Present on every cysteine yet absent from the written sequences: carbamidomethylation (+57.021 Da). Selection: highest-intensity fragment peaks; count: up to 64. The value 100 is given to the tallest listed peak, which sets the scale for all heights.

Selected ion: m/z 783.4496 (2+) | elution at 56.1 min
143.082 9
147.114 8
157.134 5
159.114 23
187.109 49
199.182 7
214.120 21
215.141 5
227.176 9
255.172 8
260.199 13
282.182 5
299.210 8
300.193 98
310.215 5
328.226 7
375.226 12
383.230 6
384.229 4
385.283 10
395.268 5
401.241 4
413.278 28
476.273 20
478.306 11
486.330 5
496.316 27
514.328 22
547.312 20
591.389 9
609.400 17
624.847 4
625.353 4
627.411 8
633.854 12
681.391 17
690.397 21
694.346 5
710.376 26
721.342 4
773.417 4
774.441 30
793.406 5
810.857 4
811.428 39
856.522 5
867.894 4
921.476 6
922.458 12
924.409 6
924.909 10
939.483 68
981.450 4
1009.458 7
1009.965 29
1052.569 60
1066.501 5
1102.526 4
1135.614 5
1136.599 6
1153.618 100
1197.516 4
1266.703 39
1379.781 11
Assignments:
147.114	y1 +K
260.199	y2 +L
375.226	y3 +D
476.273	y4 +T
547.312	y5 +A
710.376	y6 +Y
811.428	y7 +T
939.483	y8 +Q
1052.569	y9 +L
1153.618	y10 +T
1266.703	y11 +L
633.854	y11++
1379.781	y12 +L
690.397	y12++
187.109	b2 +SV
300.193	b3 +L
413.278	b4 +L
514.328	b5 +T
627.411	b6 +L
856.522	b8 +QT
793.406	y7-H2O
921.476	y8-H2O
922.458	y8-NH3
1135.614	y10-H2O
1136.599	y10-NH3
624.847	y11-H2O++
681.391	y12-H2O++
282.182	b3-H2O
395.268	b4-H2O
496.316	b5-H2O
609.400	b6-H2O
159.114	a2
385.283	a4
486.330	a5
774.441	precursor-H2O++
199.182	internal-LL-CO
215.141	internal-LT
227.176	internal-LL
310.215	internal-LLT-H2O
328.226	internal-LLT
625.353	y11-H2O++ iso1
Proposed peptide: SVLLTLQTYATDLK, probability 99%
Formula: C71H120N16O23
Mass error: +8.6 ppm
Explained intensity: 83%
Backbone bonds with an ion: 12 of 13
Organism: Homo sapiens
Order taken from the database: S1-V2

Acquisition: Sample from Homo sapiens. MS2 fragmentation method: HCD.